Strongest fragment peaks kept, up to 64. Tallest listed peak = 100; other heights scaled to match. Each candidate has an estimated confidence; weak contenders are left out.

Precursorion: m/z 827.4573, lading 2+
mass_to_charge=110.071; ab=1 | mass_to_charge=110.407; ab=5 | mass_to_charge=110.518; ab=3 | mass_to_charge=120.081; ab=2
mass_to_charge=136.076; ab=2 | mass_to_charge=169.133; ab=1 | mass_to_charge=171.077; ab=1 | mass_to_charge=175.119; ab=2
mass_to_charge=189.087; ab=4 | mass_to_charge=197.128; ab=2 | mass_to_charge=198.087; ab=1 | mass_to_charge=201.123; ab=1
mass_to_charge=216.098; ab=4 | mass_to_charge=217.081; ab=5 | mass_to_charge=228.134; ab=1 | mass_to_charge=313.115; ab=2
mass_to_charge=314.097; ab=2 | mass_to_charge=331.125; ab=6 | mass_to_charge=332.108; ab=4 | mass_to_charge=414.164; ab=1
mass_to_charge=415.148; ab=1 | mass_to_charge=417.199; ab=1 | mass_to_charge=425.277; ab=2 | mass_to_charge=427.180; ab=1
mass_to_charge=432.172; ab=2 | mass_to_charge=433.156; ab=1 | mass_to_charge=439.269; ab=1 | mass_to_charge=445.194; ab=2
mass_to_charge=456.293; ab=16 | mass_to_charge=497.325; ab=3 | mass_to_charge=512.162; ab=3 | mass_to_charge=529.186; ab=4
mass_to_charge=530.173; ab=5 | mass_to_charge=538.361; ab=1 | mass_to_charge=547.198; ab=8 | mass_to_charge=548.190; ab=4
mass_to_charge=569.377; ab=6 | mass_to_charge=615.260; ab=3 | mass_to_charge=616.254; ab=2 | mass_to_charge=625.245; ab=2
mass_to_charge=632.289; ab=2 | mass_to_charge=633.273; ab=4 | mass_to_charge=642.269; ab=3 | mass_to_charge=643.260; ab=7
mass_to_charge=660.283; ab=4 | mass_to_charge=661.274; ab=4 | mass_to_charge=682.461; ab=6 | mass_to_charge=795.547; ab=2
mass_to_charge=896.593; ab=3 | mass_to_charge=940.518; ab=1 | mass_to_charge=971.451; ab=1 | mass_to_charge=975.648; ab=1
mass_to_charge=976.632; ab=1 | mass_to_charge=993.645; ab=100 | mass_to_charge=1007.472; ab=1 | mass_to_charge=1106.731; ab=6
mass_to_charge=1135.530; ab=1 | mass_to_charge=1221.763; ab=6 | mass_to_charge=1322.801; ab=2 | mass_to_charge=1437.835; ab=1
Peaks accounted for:
175.119 → y1
189.087 → a2
198.087 → int. NT-H2O
216.098 → int. NT
217.081 → b2
313.115 → b3-H2O
314.097 → b3-NH3
331.125 → b3
414.164 → b4-H2O
415.148 → b4-NH3
425.277 → int. IPTL
432.172 → b4
439.269 → y4-NH3
456.293 → y4
497.325 → y9++
529.186 → b5-H2O
530.173 → b5-NH3
538.361 → int. PTLLI
547.198 → b5
569.377 → y5
632.289 → a6
642.269 → b6-H2O
643.260 → b6-NH3
660.283 → b6
682.461 → y6
795.547 → y7
896.593 → y8
993.645 → y9
1106.731 → y10
1221.763 → y11
1322.801 → y12
Proposed peptides:
1. SENTDIPTLLIPAIR with an M+1 precursor (70%)
2. SEN(+0.98)TDIPTLLIPAIR (15%)
Source protein: Heparan sulfate proteoglycan 2 (Hspg2, F1LTJ5)
Position in protein: 2017-2031
Observed mass: 1652.900 Da (M+1 peak)

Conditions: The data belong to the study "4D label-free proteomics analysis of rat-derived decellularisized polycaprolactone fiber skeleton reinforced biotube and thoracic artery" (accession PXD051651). This one is from Rattus norvegicus. Sample details: material: decellularized polycaprolactone fiber reinforced biotube. Protease for the digest: trypsin. Instrument used: Orbitrap Fusion. Fragmentation used: HCD.